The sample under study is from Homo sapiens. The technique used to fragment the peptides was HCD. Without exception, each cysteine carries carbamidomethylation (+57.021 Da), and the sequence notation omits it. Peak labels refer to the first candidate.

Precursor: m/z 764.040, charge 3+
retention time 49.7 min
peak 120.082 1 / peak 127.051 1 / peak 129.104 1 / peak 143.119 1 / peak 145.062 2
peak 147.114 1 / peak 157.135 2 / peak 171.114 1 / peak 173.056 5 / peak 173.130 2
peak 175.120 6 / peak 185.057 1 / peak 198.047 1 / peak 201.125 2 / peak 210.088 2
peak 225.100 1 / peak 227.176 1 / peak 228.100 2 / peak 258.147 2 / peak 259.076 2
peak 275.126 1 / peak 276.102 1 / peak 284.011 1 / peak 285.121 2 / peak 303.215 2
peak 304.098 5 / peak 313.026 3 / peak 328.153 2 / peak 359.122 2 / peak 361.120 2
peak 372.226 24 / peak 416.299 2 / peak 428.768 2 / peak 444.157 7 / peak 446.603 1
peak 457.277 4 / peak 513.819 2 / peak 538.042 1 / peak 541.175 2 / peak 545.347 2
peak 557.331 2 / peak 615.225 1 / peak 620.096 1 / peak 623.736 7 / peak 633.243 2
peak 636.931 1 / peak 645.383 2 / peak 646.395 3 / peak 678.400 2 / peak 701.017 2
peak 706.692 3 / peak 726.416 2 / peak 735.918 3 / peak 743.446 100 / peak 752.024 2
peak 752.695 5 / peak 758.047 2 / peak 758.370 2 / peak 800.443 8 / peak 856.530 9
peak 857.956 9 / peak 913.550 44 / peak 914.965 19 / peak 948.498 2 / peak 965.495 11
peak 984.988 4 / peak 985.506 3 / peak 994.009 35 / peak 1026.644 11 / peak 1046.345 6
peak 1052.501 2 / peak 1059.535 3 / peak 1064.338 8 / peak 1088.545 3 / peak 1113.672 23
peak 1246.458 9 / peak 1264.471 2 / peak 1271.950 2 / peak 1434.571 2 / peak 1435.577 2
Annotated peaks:
* 143.119 = int LG-CO
* 145.062 = a2
* 171.114 = int LG
* 173.056 = b2
* 173.130 = int LS-CO
* 175.120 = y1
* 201.125 = int LS
* 258.147 = int SLG
* 276.102 = a3
* 303.215 = y2
* 304.098 = b3
* 328.153 = int PTE
* 359.122 = int NDE
* 361.120 = b4
* 372.226 = y6++
* 416.299 = y3
* 428.768 = y7++
* 444.157 = b5-H2O
* 457.277 = y8++
* 513.819 = y9++
* 545.347 = y4
* 557.331 = y10++
* 646.395 = y5
* 678.400 = y12++
* 706.692 = y19+++
* 726.416 = y6-NH3
* 735.918 = y13++
* 743.446 = y6
* 758.047 = precursor-H2O+++
* 758.370 = precursor-NH3+++
* 800.443 = y14++
* 856.530 = y7
* 857.956 = y15++
* 913.550 = y8
* 914.965 = y16++
* 965.495 = y17++
* 984.988 = y18-H2O++
* 985.506 = y18-NH3++
* 994.009 = y18++
* 1026.644 = y9
* 1046.345 = b10-H2O
* 1059.535 = y19++
* 1064.338 = b10
* 1113.672 = y10
* 1246.458 = b12-H2O
* 1264.471 = b12
* 1434.571 = b14
* 1435.577 = b14 M+1
Rank 1: N[Deamidated]GMGTNDEDELSLGLPTELKR
Confidence: confident
Mods: deamidation on N1
Theoretical neutral mass: 2289.0795 Da
Share of listed intensity explained: 87%
Bonds covered: 19 of 20
Protein match: Reticulophagy regulator 1 (RETREG1, Q9H6L5)
Location: 355-375
Taxon: Homo sapiens
Order taken from the database: N1-G2